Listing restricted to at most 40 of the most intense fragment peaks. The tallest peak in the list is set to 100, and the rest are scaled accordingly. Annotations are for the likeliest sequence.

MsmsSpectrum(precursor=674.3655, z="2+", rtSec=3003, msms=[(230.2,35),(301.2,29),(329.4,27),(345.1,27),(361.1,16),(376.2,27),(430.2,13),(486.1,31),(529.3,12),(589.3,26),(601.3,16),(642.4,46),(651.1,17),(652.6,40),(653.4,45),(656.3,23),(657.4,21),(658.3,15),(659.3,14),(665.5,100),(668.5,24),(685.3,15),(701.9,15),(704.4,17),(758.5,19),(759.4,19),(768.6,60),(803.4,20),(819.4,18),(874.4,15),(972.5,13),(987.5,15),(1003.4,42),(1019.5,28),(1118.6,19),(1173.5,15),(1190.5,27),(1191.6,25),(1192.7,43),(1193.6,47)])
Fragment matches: y(3) at 345.1; y(9) at 987.5; b(1) at 361.1; b(4) at 704.4; b(5) at 803.4; b(6) at 874.4; b(7) at 1003.4; b(9) at 1173.5; b(2)-H2O at 430.2; precursor-H2O++ at 665.5
Match: [TMT6plex]-MSQQVAELGR, 0.99
PTMs: a TMT 6/10/11-plex tag on the N-terminus
Formula: C53[13C]4H99N16[15N]O18S
Monoisotopic mass: 1346.7179 Da
Cleavages seen: 6 of 9
Neutral mass: 1346.716 Da
Stretches of unproven order: S2-Q4, L8-G9

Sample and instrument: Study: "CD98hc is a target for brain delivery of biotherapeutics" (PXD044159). The sample under study is from Homo sapiens. Cleavage enzyme: trypsin. The spectra come from Orbitrap Fusion, and fragmentation was by CID. The fragment scans are low resolution (about ±0.5 m/z).